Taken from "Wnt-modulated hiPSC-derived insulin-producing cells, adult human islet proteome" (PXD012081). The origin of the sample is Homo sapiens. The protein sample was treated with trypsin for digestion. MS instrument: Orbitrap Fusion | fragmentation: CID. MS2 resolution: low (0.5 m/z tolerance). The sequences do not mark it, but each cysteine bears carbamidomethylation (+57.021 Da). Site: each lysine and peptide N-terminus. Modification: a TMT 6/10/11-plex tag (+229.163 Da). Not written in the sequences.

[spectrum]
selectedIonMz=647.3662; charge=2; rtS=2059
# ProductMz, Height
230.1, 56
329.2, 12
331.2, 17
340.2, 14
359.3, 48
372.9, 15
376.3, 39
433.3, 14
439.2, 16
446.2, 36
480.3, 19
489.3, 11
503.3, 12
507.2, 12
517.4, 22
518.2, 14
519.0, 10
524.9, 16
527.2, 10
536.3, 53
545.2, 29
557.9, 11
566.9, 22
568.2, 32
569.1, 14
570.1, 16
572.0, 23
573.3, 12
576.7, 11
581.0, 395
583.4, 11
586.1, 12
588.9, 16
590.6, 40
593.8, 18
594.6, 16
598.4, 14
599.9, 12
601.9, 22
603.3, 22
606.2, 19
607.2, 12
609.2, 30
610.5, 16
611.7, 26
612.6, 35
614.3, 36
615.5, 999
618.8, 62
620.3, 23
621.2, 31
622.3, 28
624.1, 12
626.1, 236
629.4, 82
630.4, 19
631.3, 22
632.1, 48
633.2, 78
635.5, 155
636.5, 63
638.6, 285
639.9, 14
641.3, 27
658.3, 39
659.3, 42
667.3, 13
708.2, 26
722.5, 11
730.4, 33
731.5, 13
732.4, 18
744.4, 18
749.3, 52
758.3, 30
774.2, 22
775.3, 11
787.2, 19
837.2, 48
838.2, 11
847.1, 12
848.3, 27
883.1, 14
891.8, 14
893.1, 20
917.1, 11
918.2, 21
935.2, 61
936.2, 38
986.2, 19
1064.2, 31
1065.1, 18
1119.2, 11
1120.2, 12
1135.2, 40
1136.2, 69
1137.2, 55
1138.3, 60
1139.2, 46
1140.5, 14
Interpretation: ESVNVCK (confident, 99%)
Mods: only the fixed ones
Share of listed intensity explained: 19%
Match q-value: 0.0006
Protein's organism: Homo sapiens
Order not fixed by the main ion series: E1-S2
Ion assignments: 376.3 is y1 +K, 536.3 is y2 +C, 635.5 is y3 +V, 749.3 is y4 +N, 446.2 is b2 +ES, 545.2 is b3 +V, 659.3 is b4 +N, 758.3 is b5 +V, 641.3 is b4-H2O, 517.4 is a3, 730.4 is a5, 638.6 is p-H2O++, 636.5 is y3 13C